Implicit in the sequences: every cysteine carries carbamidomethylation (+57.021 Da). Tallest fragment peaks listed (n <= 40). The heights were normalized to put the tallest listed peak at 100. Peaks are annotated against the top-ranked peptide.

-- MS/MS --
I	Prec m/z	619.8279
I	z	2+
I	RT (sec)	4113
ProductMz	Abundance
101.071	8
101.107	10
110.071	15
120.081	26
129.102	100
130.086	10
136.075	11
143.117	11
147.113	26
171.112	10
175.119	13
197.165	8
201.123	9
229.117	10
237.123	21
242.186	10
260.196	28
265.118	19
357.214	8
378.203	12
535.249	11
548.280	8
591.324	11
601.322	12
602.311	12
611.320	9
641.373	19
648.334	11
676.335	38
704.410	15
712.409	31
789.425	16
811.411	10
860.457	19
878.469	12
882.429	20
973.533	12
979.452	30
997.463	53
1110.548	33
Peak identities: a1 101.11; y1-H2O 129.10; y1-NH3 130.09; Y immonium 136.08; y1 147.11; int LD-CO 201.12; int LD 229.12; b2 242.19; y2 260.20; b3 357.21; y4 535.25; b5 591.32; precursor-NH3++ 611.32; y5 648.33; b6 704.41; y6 811.41; y7 882.43; b8 979.45; y8 997.46; y9 1110.55
Interpretation: KLDAYLCDLK 99%
Mods: only the fixed ones
Precursor mass error: +2.9 ppm
Neutral mass: 1237.641 Da

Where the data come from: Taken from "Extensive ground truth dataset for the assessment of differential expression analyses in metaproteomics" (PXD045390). The proteins had been digested by trypsin. MS/MS on Orbitrap Exploris 480, fragmentation by HCD.